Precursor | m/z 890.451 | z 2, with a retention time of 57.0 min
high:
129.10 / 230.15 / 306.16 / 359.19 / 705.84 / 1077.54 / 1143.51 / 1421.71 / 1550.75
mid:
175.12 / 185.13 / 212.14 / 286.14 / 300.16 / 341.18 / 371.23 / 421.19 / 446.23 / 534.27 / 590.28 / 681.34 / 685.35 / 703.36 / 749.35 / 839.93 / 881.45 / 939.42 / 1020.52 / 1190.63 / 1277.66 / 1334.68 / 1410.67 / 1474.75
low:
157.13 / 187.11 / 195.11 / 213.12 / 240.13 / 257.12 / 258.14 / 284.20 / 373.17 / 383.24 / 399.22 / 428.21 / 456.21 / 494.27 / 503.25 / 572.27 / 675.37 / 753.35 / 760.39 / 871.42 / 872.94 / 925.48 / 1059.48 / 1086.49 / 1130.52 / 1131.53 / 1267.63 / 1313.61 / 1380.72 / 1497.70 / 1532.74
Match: TKESGSIGEPLFLDMR (99%)
Modifications: none
Explained intensity: 63%
From protein: Pyruvate-ferredoxin/flavodoxin oxidoreductase (por, A0AA86AQI5)
Organism: Sulfurospirillum multivorans
Neutral mass: 1778.887 Da
Order not fixed by the main ion series: E9-L11
Interpreted peaks:
- 175.12: y1
- 212.14: b2-H2O
- 213.12: b2-NH3
- 230.15: b2
- 240.13: internal KE-H2O
- 258.14: internal KE
- 306.16: y2
- 341.18: b3-H2O
- 359.19: b3
- 421.19: y3
- 428.21: b4-H2O
- 446.23: b4
- 503.25: b5
- 534.27: y4
- 572.27: b6-H2O
- 590.28: b6
- 675.37: a7
- 681.34: y5
- 685.35: b7-H2O
- 703.36: b7
- 760.39: b8
- 839.93: y15++
- 871.42: b9-H2O
- 881.45: prec-H2O++
- 1020.52: y8
- 1077.54: y9
- 1190.63: y10
- 1277.66: y11
- 1334.68: y12
- 1421.71: y13
- 1474.75: b14
- 1532.74: y14-H2O
- 1550.75: y14
Likely co-fragmented peptide: IADVLDNINDEALHVK [z=2] - b2 185.13, b3 300.16, y3 383.24, b4 399.22, y8 925.48, y11 1267.63, y12 1380.72

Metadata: Organisms in this study: Sulfurospirillum multivorans and Sulfurospirillum cavolei NBRC 109482. Sample conditions: material: cells; extract: crude extract, short SDS gel cleanup. Digest: trypsin. Spectra from Orbitrap Fusion, fragmentation method HCD.